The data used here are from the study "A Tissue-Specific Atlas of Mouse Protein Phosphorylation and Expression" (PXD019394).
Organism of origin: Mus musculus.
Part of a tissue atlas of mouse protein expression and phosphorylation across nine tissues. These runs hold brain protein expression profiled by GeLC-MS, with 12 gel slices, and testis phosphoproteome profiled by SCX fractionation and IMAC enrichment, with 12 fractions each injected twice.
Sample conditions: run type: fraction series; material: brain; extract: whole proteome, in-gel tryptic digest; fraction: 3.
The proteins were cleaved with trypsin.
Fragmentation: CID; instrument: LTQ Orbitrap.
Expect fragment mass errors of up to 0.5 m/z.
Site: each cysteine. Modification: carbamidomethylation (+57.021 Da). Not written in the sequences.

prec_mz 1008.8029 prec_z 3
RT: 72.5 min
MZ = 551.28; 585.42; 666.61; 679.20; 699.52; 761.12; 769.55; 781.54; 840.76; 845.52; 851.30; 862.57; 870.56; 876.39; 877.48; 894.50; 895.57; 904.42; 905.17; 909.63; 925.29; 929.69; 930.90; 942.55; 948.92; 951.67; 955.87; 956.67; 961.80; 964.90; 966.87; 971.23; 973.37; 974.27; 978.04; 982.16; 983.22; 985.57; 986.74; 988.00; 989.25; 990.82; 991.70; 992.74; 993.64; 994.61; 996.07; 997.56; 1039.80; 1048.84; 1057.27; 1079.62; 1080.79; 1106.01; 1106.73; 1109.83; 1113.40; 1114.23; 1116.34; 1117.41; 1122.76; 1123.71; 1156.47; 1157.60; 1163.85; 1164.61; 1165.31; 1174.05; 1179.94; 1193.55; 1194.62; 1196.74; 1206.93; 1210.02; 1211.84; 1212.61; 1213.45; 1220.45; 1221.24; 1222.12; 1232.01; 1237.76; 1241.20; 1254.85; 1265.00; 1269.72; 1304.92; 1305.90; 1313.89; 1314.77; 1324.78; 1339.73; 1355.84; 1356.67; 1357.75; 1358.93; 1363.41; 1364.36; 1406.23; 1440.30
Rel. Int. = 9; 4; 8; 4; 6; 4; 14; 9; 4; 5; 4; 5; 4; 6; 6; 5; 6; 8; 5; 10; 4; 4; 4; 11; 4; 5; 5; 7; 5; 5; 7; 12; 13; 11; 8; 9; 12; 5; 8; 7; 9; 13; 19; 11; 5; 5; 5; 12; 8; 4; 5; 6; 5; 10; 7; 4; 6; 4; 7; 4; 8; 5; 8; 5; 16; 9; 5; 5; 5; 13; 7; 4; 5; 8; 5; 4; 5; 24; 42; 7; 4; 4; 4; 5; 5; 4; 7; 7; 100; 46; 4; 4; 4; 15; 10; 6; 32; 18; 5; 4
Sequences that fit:
1. ISVVWNDDDSSTLTIYNANIDDAGIYK, carrying a sodium ion in place of a proton (+21.982 Da) at an undetermined site - 0.90
Protein: Neural cell adhesion molecule 1 (Ncam1, P13595); Location: 69-95; Protein's organism: Mus musculus; Precursor neutral mass: 3023.387 Da
Interpreted peaks: y5 (551.28) | b5 (585.42) | b14-H2O 2+ (769.55) | y7 (781.54) | y8 (894.50) | b17 2+ (973.37) | y10 (1079.62) | y20 2+ (1106.01) | b20 2+ (1122.76) | y21 2+ (1163.85) | y11 (1193.55) | y11 isotope (1194.62) | y22 2+ (1220.45) | y23 2+ (1313.89) | y12 (1356.67) | y12 isotope (1357.75) | y24 2+ (1363.41)